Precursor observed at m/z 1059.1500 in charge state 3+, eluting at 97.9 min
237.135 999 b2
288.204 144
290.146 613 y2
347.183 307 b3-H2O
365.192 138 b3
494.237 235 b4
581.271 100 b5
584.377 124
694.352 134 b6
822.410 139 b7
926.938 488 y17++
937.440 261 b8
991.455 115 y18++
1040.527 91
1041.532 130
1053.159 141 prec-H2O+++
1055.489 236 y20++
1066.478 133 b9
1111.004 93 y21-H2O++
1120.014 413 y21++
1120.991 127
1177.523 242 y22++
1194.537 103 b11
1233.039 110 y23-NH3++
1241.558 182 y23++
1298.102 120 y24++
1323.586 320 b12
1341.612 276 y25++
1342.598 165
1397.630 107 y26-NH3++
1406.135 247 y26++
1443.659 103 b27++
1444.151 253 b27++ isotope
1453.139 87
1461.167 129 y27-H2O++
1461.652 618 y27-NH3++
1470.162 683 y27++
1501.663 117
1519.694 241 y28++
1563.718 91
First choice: HVQESLQDEGAEPTGYSAELSSEGIRDDR 0.90
Explained intensity: 88%
From protein: Ezrin (EZR, P15311)
Protein positions: 484-512
Species: Homo sapiens
Order not fixed by the main ion series: G10-A11, P13-D27, D28-R29

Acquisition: The sample was obtained from Homo sapiens. Sample conditions: strain: OVISE; material: cultured cells; genotype: ARID1A mutant with tet-inducible wild-type ARID1A; treatment: vehicle (DMSO); time: 96 h; medium: RPMI 1640 with 10% fetal calf serum. Fragmentation | HCD.